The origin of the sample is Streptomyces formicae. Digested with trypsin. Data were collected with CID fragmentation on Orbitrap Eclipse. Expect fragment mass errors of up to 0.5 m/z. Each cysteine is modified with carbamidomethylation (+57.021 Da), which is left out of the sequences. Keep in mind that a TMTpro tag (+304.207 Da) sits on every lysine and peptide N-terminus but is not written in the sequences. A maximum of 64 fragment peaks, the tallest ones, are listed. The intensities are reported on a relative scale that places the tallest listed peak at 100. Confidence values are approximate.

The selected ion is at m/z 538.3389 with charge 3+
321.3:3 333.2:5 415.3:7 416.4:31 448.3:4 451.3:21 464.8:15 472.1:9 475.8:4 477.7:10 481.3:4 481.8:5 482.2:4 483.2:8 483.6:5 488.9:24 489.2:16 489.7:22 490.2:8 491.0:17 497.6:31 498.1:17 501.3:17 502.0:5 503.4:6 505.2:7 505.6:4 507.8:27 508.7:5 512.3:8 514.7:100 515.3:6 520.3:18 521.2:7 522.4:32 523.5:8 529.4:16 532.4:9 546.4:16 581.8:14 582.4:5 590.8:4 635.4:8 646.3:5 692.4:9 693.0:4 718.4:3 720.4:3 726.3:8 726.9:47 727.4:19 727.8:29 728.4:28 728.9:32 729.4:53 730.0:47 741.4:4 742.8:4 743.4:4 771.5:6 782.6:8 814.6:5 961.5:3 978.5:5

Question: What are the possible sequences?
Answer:
- RAVAEFLAK (confidence 99%)

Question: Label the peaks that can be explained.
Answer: 451.3 -> y_1 +K; 522.4 -> y_2 +A; 635.4 -> y_3 +L; 782.6 -> y_4 +F; 532.4 -> b_2 +RA; 416.4 -> b_5++ +VAE; 978.5 -> b_6 +F; 546.4 -> b_7++ +L; 581.8 -> b_8++ +A; 515.3 -> b_2-NH3; 523.5 -> y_2 13C

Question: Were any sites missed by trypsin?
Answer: The enzyme failed to cut after R1, giving a count of 1.